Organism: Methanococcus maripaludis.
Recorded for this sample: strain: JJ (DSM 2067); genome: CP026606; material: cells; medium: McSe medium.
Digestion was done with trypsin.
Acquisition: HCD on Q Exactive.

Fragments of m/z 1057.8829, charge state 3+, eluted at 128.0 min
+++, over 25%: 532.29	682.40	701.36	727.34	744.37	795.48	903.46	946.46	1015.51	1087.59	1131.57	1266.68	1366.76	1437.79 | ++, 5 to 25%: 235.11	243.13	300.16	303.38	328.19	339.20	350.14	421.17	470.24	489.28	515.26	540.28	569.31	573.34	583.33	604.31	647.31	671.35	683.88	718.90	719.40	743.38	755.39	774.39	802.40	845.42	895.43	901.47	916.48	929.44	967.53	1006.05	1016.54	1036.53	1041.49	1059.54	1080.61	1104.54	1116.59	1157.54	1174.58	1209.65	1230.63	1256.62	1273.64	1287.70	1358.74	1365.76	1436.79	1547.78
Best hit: IAGPLMVIDGIEGIAYGE(+43.99)IVDITTPNGDKR (0.20); IAGPLMVIDGIE(+43.99)GIAYGEIVDITTPNGDKR (0.05)
Peak assignments under the best match: b4 339.20 | b6 583.33 | b7 682.40 | b8 795.48 | b10 967.53 | b11 1080.61 | y21++ 1131.57 | b12 1209.65 | b13 1266.68